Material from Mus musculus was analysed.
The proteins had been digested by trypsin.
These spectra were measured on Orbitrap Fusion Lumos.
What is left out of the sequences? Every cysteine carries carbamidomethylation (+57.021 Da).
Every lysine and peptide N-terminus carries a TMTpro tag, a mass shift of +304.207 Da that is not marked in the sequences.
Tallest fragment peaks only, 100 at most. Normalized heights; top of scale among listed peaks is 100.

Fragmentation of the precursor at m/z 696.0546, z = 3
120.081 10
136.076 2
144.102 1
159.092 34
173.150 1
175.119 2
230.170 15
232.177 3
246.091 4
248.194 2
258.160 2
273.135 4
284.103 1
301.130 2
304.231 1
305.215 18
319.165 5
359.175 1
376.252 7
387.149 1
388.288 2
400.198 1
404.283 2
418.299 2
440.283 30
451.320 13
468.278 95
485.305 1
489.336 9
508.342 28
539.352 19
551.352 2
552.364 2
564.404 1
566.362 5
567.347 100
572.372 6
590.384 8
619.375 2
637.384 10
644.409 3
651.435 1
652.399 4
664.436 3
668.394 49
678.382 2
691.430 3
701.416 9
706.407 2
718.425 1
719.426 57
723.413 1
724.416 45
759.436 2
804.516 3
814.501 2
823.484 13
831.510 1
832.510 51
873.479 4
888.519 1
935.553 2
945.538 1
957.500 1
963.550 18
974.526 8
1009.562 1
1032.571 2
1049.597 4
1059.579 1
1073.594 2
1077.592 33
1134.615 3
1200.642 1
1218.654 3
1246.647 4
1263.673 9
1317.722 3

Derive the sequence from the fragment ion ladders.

Since the precursor at m/z 696.0546 has charge 3+, its neutral mass is 2085.142 Da.

y ladder, read from the C-terminal end, beginning with water plus a proton (19.018):
y1 451.320: +432.302 = K(+304.21)
y2 508.342: +57.022 = G
y3 637.384: +129.042 = E
y4 724.416: +87.032 = S
y5 823.484: +99.068 = V
y6 1009.562: +186.078 = W
From: last y ion; to: whole peptide (MH+); difference: 1076.59 = an unread stretch

b ladder, starting at 1.007 for a proton, read from the N-terminus:
b1 376.252: +375.245 = A with the terminal +304.21
b2 489.336: +113.084 = L/I
b3 590.384: +101.048 = T
b4 719.426: +129.042 = E
b5 832.510: +113.084 = L/I
b6 963.550: +131.040 = M
b7 1077.592: +114.042 = N
b8 1263.673: +186.081 = W

With a calculated mass of 2085.143 Da, ALTELMNWVSEGK is the matched peptide. The mass differences alone cannot distinguish L from I.

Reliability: confident, 99%
Assigned peaks:
159.092 → immonium W
246.091 → int. MN
273.135 → int. NW-CO
301.130 → int. NW
305.215 → tag ion
359.175 → int. LMN
376.252 → b1
400.198 → int. NWV
451.320 → y1
489.336 → b2
508.342 → y2
572.372 → b3-H2O
590.384 → b3
619.375 → y3-H2O
637.384 → y3
691.430 → a4
701.416 → b4-H2O
706.407 → y4-H2O
719.426 → b4
724.416 → y4
804.516 → a5
814.501 → b5-H2O
823.484 → y5
832.510 → b5
935.553 → a6
945.538 → b6-H2O
963.550 → b6
1009.562 → y6
1049.597 → a7
1059.579 → b7-H2O
1077.592 → b7
1246.647 → b8-NH3
1263.673 → b8